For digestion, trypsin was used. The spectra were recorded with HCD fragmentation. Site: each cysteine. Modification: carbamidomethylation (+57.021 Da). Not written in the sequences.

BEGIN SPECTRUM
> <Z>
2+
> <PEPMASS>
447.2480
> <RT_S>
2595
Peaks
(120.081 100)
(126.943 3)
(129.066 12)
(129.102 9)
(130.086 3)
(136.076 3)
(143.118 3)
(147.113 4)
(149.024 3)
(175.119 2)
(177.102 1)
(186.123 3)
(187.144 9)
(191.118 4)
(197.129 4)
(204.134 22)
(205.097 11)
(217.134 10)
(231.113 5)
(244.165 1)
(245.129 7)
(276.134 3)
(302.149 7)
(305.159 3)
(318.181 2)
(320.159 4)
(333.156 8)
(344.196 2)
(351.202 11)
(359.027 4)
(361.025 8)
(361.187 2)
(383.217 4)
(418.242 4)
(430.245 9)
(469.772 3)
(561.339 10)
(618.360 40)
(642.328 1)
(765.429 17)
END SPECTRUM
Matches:
  GAFGLPFGK - 70%
  GAFGIPFGK - 30%
I/L variants: identical fragment masses.
Assigned peaks for the first candidate:
120.081 → Imm-F
618.360 → y6+
204.134 → y2+
765.429 → y7+
129.066 → b2+
351.202 → y3+
205.097 → internal-FG
561.339 → y5+
217.134 → internal-PF-CO
430.245 → y4-H2O+
129.102 → y1-H2O+
333.156 → b4+
245.129 → internal-PF
302.149 → internal-PFG
147.113 → y1+
383.217 → y7++
276.134 → b3+
130.086 → y1-NH3+
305.159 → a4+
186.123 → y2-H2O+
318.181 → internal-FGL
177.102 → internal-FG-CO